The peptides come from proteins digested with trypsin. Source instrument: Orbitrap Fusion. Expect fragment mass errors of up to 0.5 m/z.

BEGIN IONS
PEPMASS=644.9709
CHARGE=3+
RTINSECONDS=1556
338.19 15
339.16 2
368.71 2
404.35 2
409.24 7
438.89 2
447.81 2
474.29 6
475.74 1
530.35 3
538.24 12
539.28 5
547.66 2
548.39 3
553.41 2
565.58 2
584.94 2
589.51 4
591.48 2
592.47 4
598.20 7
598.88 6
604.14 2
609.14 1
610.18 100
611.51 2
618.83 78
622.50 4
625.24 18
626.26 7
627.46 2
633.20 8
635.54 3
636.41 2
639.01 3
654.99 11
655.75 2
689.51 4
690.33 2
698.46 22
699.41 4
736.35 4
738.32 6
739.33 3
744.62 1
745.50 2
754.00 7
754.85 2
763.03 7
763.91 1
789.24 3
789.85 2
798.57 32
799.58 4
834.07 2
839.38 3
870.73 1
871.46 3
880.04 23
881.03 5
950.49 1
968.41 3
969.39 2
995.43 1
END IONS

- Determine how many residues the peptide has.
  It has 18 residues.

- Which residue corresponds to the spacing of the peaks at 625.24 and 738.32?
  Spacing 113.08 -> leucine or isoleucine (L/I), residue mass 113.08.

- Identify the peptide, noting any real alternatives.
  HANPC(cam)GVASAETISEAYR
ID confidence: firm
Runners-up: none

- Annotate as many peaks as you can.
  338.19 y2; 409.24 y3; 447.81 b9++; 538.24 y4; 539.28 y4 isotope; 625.24 y5; 626.26 y5 isotope; 654.99 b13++; 698.46 b14++; 736.35 b7; 738.32 y6; 739.33 y6 isotope; 763.03 b15++; 798.57 b16++; 839.38 y7; 880.04 b17++; 968.41 y8; 969.39 y8 isotope